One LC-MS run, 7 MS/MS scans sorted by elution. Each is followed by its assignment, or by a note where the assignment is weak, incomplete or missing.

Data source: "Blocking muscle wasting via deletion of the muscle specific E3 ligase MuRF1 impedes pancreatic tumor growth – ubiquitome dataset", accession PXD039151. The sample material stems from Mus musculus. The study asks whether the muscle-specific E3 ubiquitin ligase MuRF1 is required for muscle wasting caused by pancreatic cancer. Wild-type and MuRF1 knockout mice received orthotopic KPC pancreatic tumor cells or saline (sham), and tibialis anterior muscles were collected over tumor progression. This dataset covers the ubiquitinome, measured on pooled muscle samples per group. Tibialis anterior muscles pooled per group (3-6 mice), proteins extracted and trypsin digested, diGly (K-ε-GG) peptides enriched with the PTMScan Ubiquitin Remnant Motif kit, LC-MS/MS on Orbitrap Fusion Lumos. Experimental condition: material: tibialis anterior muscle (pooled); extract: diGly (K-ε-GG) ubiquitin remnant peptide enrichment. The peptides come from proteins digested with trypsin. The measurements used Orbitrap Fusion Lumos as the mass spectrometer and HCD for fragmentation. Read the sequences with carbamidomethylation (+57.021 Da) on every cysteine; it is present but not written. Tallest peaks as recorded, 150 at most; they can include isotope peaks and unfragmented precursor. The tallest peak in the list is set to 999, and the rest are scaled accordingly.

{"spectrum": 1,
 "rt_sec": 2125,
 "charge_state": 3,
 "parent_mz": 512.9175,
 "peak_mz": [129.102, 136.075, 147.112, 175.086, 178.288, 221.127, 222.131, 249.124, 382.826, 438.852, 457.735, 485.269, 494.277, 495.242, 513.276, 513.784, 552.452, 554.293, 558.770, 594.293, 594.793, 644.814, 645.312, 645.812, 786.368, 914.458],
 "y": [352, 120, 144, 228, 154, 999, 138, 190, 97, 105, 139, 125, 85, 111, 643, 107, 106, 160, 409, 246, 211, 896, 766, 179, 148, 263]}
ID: TFTAW[+15.9949]CNSHLRK 40%
Ion assignments:
- y1-H2O, 129.102
- y1, 147.112
- a2, 221.127
- a2 iso1, 222.131
- b2, 249.124
- y7++, 457.735
- y8++, 558.770
- y9++, 594.293
- y9++ iso1, 594.793
- y10++, 644.814
- y10++ iso1, 645.312
- y10++ iso2, 645.812
- y7, 914.458

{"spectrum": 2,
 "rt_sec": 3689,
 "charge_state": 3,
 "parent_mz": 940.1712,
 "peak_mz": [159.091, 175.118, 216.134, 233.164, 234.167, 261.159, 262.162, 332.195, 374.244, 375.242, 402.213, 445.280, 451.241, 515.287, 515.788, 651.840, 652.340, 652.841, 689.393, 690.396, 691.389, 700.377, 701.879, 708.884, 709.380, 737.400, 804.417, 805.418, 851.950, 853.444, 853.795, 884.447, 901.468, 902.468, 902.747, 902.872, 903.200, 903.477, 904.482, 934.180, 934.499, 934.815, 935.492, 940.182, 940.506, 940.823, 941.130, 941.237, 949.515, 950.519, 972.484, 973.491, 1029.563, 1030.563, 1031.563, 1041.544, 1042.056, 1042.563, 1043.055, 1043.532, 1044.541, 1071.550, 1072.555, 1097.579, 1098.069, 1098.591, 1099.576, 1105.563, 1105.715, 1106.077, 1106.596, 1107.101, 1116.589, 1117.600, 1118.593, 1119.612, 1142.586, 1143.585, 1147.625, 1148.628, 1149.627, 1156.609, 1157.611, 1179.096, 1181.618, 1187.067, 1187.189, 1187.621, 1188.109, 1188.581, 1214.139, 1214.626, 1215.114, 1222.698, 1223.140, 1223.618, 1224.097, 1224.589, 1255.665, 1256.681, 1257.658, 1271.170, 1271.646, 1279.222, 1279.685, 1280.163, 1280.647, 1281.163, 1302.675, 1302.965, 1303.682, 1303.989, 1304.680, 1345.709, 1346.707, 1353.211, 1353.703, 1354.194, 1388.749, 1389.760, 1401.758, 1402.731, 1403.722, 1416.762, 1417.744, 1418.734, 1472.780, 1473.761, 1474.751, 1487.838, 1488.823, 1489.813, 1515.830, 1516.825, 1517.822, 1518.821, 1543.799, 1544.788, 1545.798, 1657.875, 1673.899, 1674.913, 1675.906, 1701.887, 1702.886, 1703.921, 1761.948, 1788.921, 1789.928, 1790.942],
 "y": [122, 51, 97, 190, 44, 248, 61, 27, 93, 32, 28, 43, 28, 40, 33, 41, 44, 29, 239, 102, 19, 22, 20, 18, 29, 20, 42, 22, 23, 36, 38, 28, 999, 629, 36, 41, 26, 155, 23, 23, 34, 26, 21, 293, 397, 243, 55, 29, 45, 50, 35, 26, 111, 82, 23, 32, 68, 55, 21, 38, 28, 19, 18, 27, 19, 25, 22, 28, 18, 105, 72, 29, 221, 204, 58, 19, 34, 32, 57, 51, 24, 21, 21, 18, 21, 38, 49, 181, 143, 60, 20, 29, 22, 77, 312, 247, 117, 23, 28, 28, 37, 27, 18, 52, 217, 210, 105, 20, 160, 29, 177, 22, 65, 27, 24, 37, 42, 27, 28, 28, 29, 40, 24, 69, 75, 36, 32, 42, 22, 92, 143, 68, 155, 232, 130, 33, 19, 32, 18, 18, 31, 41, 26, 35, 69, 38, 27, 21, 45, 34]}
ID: unidentified

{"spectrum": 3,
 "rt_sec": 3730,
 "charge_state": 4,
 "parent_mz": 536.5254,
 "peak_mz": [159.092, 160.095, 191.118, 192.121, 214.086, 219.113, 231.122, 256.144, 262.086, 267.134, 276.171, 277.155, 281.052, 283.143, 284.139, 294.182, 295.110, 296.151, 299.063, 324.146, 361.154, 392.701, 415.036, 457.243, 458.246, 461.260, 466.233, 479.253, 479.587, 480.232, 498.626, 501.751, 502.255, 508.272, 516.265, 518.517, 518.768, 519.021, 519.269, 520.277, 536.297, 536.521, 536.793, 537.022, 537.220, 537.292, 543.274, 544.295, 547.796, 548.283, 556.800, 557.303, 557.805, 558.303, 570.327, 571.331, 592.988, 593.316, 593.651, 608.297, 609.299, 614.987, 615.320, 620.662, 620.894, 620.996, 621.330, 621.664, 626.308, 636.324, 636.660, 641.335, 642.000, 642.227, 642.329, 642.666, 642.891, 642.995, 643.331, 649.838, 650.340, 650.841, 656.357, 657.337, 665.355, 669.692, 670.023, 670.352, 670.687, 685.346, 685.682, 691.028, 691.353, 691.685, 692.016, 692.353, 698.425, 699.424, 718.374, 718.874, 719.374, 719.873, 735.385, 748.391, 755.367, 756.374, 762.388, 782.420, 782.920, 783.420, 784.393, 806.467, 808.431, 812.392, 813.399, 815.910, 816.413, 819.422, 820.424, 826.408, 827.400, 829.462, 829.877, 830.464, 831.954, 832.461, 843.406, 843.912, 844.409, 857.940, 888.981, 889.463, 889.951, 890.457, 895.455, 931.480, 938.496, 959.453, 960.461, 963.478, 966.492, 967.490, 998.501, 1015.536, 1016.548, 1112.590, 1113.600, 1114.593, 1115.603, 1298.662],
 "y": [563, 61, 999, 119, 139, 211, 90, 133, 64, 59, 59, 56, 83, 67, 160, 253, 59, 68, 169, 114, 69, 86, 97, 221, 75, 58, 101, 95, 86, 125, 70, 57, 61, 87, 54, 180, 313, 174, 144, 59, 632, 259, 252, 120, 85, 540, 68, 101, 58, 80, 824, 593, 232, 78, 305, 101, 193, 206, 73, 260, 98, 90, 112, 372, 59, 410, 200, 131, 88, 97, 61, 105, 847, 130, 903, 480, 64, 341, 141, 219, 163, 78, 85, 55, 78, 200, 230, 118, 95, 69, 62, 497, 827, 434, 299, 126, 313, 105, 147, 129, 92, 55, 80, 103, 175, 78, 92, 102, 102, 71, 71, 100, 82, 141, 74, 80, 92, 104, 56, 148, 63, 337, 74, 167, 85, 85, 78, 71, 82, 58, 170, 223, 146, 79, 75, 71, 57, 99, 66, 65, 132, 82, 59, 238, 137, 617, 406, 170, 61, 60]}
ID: AFM[+15.9949]NVKHWPWMKLYFK selected as M+1 98%
Ion assignments:
- Imm-W, 159.092
- Imm-W iso1, 160.095
- a2, 191.118
- a2 iso1, 192.121
- b2, 219.113
- int WP-CO, 256.144
- int M[+15.9949]N, 262.086
- y2-H2O, 276.171
- y6+++, 277.155
- int WP, 284.139
- y2, 294.182
- int FM[+15.9949], 295.110
- int HW-CO, 296.151
- int HW, 324.146
- int M[+15.9949]NV, 361.154
- y3, 457.243
- y3 iso1, 458.246
- y10+++, 479.253
- y10+++ iso1, 479.587
- y7++, 508.272
- y15++++, 518.517
- y15++++ iso1, 518.768
- y15++++ iso2, 519.021
- y15++++ iso3, 519.269
- parent-CH4SO++++, 520.277
- int PWMK, 543.274
- y8-NH3++, 548.283
- y8++, 556.800
- y8++ iso1, 557.303
- y8++ iso2, 557.805
- y8++ iso3, 558.303
- y4, 570.327
- y4 iso1, 571.331
- y13+++, 592.988
- y9-NH3++, 641.335
- y14+++, 642.000
- y14+++ iso1, 642.329
- y14+++ iso2, 642.666
- y14+++ iso3, 642.995
- y9++, 649.838
- y9++ iso1, 650.340
- y9++ iso2, 650.841
- int PWMKL, 656.357
- y15+++, 691.028
- y5, 698.425
- y5 iso1, 699.424
- y10++, 718.374
- y10++ iso1, 718.874
- y10++ iso2, 719.374
- y10++ iso3, 719.873
- y11++, 782.420
- y11++ iso1, 782.920
- y11++ iso2, 783.420
- a7, 816.413
- int PWMKLY, 819.422
- int PWMKLY iso1, 820.424
- b7-H2O, 826.408
- b7-NH3, 827.400
- y6, 829.462
- y6 iso1, 830.464
- y12++, 831.954
- y12++ iso1, 832.461
- b7, 844.409
- y13++, 888.981
- b8-CH4SO, 966.492
- b8-CH4SO iso1, 967.490
- b15++, 998.501
- y7, 1015.536
- y7 iso1, 1016.548
- y8, 1112.590
- y8 iso1, 1113.600
- y8 iso2, 1114.593
- y8 iso3, 1115.603
- y9, 1298.662

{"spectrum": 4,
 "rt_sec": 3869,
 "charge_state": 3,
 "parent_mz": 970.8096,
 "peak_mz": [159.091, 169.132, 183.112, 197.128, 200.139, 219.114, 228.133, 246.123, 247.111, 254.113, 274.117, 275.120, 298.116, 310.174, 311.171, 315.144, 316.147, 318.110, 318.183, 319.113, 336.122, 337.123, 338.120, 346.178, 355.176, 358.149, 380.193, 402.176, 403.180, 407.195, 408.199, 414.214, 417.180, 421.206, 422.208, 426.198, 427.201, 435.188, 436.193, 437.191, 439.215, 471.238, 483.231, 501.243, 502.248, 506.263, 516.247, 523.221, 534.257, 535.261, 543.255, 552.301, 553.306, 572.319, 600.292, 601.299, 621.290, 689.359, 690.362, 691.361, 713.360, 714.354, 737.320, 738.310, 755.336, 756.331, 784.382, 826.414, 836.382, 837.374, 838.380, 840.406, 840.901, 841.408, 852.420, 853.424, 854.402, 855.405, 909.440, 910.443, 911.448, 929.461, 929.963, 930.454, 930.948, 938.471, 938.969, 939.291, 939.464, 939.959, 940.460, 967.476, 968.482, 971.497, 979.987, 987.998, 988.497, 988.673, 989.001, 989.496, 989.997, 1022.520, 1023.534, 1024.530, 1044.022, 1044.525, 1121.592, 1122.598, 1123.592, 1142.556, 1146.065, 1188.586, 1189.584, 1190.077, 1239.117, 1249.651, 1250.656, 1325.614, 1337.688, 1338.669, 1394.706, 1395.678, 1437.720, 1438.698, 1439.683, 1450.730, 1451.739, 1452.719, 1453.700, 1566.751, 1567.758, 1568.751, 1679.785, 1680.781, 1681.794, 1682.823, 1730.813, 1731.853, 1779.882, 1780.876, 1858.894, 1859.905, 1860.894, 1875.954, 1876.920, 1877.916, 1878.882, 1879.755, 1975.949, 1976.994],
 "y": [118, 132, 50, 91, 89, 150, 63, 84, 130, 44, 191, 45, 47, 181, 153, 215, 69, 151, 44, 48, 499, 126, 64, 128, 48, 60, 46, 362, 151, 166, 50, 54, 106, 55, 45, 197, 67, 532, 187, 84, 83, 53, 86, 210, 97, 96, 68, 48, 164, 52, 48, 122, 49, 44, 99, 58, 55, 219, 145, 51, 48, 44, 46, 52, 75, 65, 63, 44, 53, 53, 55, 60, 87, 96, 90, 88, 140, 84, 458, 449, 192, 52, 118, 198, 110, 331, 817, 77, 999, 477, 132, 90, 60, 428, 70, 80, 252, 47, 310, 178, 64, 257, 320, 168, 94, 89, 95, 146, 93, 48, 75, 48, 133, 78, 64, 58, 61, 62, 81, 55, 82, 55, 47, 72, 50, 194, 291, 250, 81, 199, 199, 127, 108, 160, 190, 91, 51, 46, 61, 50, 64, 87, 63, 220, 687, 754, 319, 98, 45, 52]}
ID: STM[+15.9949]VVSWQVPVNDGGSQVIGYHLEYK selected as M+1 85%
Ion assignments:
- Imm-W, 159.091
- y2, 310.174
- int PVN, 311.171
- b3-H2O, 318.110
- b3-H2O iso1, 319.113
- b3, 336.122
- b3 iso1, 337.123
- int M[+15.9949]VV, 346.178
- int GYH, 358.149
- int HLE, 380.193
- int SWQ, 402.176
- int SWQ iso1, 403.180
- a4, 407.195
- a4 iso1, 408.199
- int WQV, 414.214
- b4-H2O, 417.180
- y3-H2O, 421.206
- int PVND, 426.198
- int PVND iso1, 427.201
- b4, 435.188
- b4 iso1, 436.193
- y3, 439.215
- int VSWQ, 501.243
- int VSWQ iso1, 502.248
- a5, 506.263
- b5-H2O, 516.247
- b5, 534.257
- b5 iso1, 535.261
- int YHLE, 543.255
- y4, 552.301
- y4 iso1, 553.306
- b6, 621.290
- y5, 689.359
- y5 iso1, 690.362
- y5 iso2, 691.361
- y15++, 840.406
- y15++ iso1, 840.901
- y15++ iso2, 841.408
- y6, 852.420
- y6 iso1, 853.424
- y7, 909.440
- y7 iso1, 910.443
- y7 iso2, 911.448
- y17-H2O++, 929.461
- y17-NH3++, 929.963
- y17++, 938.471
- y17++ iso1, 938.969
- y17++ iso2, 939.464
- y17++ iso3, 939.959
- y18++, 987.998
- y18++ iso1, 988.497
- y18++ iso2, 989.001
- y18++ iso3, 989.496
- y8, 1022.520
- y9, 1121.592
- y9 iso1, 1122.598
- y9 iso2, 1123.592
- y21++, 1188.586
- y10, 1249.651
- y10 iso1, 1250.656
- b13-CH4SO, 1395.678
- y13, 1450.730
- y13 iso1, 1451.739
- y15, 1679.785
- y15 iso1, 1680.781
- y15 iso2, 1681.794
- y17-NH3, 1858.894
- y17-NH3 iso1, 1859.905
- y17-NH3 iso2, 1860.894

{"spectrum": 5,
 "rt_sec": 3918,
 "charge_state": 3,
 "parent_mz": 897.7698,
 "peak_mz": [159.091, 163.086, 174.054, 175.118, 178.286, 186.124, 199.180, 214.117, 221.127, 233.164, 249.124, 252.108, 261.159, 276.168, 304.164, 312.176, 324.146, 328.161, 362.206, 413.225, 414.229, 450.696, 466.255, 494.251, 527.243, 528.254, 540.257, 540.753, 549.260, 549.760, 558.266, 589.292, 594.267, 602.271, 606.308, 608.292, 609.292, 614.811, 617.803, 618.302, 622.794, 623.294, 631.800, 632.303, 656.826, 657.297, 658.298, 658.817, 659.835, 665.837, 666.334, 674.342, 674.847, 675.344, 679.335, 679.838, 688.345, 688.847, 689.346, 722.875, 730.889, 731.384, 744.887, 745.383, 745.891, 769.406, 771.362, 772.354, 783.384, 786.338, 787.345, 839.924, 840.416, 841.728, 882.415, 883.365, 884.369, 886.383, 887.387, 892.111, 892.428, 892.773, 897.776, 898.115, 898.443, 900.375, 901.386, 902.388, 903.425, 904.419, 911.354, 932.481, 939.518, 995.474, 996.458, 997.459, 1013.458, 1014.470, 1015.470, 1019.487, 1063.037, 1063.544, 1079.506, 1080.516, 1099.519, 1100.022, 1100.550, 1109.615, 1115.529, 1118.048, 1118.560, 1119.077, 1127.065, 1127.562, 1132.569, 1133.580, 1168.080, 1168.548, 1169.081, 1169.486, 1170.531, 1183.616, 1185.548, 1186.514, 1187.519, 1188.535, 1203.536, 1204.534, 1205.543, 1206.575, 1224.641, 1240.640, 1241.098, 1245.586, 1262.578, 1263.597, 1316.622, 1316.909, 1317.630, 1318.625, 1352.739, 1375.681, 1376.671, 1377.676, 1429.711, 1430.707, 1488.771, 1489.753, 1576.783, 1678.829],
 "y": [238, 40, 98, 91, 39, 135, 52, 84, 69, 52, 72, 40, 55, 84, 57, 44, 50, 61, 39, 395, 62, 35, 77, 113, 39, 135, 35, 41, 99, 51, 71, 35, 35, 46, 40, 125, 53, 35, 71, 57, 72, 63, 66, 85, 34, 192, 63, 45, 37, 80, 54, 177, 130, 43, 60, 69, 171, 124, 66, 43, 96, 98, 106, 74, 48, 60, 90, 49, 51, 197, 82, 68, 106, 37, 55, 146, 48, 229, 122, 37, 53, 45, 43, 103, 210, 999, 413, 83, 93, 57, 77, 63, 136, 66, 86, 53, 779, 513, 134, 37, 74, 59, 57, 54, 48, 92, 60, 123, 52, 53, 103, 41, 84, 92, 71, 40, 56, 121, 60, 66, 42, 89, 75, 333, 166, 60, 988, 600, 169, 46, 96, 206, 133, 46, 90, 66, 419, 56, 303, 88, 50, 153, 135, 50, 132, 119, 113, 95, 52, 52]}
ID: GIWHNYDKTFLIW[+3.9949]INEEDHTR 90%
Ion assignments:
- Imm-W, 159.091
- y1, 175.118
- int TF-CO, 221.127
- int FL-CO, 233.164
- int TF, 249.124
- int HN, 252.108
- int FL, 261.159
- y2, 276.168
- int IW[+3.9949], 304.164
- int WH, 324.146
- int TFL, 362.206
- y3, 413.225
- y3 iso1, 414.229
- y7++, 450.696
- a4, 466.255
- b4, 494.251
- y4, 528.254
- b9-H2O++, 549.260
- b9-H2O++ iso1, 549.760
- b9++, 558.266
- y9++, 602.271
- b5, 608.292
- b5 iso1, 609.292
- b10-H2O++, 622.794
- b10-H2O++ iso1, 623.294
- b10++, 631.800
- b10++ iso1, 632.303
- y5, 657.297
- y5 iso1, 658.298
- y10++, 658.817
- b11-H2O++, 679.335
- b11-NH3++, 679.838
- b11++, 688.345
- b11++ iso1, 688.847
- b11++ iso2, 689.346
- b12++, 744.887
- b12++ iso1, 745.383
- b12++ iso2, 745.891
- b6, 771.362
- y6, 786.338
- y6 iso1, 787.345
- b13++, 839.924
- y7-NH3, 883.365
- y7-NH3 iso1, 884.369
- b7, 886.383
- b7 iso1, 887.387
- parent+++, 897.776
- parent+++ iso1, 898.115
- parent+++ iso2, 898.443
- y7, 900.375
- y7 iso1, 901.386
- y7 iso2, 902.388
- b8-H2O, 996.458
- b8-H2O iso1, 997.459
- y8, 1013.458
- y8 iso1, 1014.470
- y8 iso2, 1015.470
- y17++, 1099.519
- y17++ iso1, 1100.022
- b9, 1115.529
- y18++, 1168.080
- y9-H2O, 1185.548
- y9-NH3, 1186.514
- y9-NH3 iso1, 1187.519
- y9, 1203.536
- y9 iso1, 1204.534
- y9 iso2, 1205.543
- b10-NH3, 1245.586
- b10, 1262.578
- y10, 1316.622
- y10 iso1, 1317.630
- y10 iso2, 1318.625
- b11, 1375.681
- y11, 1429.711
- y11 iso1, 1430.707
- b12, 1488.771
- y12, 1576.783
- b13, 1678.829

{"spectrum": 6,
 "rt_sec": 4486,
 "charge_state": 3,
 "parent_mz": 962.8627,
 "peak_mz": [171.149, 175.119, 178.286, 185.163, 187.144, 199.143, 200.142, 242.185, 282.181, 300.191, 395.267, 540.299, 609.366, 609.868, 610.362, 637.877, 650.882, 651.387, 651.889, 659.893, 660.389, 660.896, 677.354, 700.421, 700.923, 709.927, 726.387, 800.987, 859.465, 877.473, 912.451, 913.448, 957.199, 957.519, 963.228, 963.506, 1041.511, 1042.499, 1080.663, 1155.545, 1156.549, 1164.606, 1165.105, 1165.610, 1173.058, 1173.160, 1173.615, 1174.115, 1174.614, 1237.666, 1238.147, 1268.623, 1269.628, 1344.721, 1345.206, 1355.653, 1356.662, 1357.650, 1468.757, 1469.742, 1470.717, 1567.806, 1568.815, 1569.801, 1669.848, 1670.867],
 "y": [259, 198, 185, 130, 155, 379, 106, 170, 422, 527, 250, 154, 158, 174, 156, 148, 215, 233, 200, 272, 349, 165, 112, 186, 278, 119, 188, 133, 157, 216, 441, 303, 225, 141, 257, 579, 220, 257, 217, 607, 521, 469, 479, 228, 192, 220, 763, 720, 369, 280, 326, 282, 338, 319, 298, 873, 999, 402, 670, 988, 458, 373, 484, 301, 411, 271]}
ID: none found

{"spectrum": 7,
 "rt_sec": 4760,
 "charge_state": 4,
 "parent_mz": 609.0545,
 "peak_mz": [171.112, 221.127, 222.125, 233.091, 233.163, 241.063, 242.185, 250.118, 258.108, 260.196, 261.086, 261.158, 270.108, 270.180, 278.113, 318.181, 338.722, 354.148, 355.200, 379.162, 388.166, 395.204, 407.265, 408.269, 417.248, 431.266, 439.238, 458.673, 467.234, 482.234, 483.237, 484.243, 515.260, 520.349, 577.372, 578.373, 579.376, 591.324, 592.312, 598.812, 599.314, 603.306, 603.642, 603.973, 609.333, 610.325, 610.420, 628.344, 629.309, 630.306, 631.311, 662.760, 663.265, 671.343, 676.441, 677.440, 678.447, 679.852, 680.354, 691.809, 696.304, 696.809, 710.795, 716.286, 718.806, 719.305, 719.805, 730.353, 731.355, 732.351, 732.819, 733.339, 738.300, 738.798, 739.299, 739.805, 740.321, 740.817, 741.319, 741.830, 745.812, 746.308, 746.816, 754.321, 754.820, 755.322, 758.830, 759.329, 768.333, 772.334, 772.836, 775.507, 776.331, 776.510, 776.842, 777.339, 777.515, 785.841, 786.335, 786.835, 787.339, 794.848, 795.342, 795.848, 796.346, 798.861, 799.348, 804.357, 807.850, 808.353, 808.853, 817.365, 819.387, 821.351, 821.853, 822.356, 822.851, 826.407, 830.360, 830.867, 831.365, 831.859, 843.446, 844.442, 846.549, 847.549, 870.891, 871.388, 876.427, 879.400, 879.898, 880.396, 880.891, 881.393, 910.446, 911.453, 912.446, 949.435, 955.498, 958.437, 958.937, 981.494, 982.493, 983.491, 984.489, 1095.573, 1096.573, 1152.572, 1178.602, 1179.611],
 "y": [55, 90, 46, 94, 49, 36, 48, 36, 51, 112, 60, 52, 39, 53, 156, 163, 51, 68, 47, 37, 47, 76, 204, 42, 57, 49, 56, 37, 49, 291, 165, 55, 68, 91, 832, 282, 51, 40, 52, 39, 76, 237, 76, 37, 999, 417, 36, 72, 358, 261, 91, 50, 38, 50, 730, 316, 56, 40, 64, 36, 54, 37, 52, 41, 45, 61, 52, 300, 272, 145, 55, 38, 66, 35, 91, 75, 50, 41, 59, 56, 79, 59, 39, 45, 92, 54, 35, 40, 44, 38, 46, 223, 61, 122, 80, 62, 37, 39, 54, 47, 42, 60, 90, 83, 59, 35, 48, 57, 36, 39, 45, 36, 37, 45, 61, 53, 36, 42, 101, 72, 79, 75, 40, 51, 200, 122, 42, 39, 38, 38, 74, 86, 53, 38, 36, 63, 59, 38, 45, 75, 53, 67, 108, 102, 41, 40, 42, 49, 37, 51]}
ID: YNTFGEALKQPDGIAVVGIFLK, carrying an iron(III) ion in place of three protons (+52.911 Da) at an undetermined site 40%
Ion assignments:
- y2-H2O, 242.185
- a2, 250.118
- int GEA, 258.108
- y2, 260.196
- b2-NH3, 261.086
- int AVV, 270.180
- b2, 278.113
- int GIF, 318.181
- y6++, 338.722
- b3, 379.162
- y3, 407.265
- y3 iso1, 408.269
- int VGIF, 417.248
- int GIFL, 431.266
- y4, 520.349
- y5, 577.372
- y5 iso1, 578.373
- y5 iso2, 579.376
- y6, 676.441
- y6 iso1, 677.440
- y6 iso2, 678.447
- y7, 775.507
- y7 iso1, 776.510
- y7 iso2, 777.515
- b15-NH3++, 821.351
- b15-NH3++ iso1, 821.853
- b15-NH3++ iso2, 822.356
- b15-NH3++ iso3, 822.851
- y8, 846.549
- y8 iso1, 847.549
- b16++, 879.400
- b16++ iso1, 879.898
- b16++ iso2, 880.396
- b16++ iso3, 880.891
- b10, 1152.572